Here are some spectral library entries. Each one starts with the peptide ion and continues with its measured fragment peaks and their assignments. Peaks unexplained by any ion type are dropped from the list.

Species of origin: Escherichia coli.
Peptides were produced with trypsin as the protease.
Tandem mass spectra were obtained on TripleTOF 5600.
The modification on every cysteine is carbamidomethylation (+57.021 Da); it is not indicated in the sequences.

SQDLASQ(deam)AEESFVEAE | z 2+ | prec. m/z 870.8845
peak 219.0962 I=663 y2 | peak 247.1431 I=191 int(FV) |
peak 330.1278 I=310 y3-H2O | peak 331.1269 I=569 b3 |
peak 515.2429 I=284 b5 | peak 602.2817 I=310 b6 |
peak 681.3202 I=379 y6 | peak 731.3276 I=191 b7 |
peak 802.3484 I=379 b8 | peak 810.3510 I=215 y7 |
peak 1129.4802 I=999 b11-H2O | peak 1276.5244 I=379 b12-H2O |
peak 1294.5201 I=215 b12 | peak 1375.5837 I=191 b13-H2O |
peak 1393.5803 I=191 y13-NH3
Assignment confidence: probable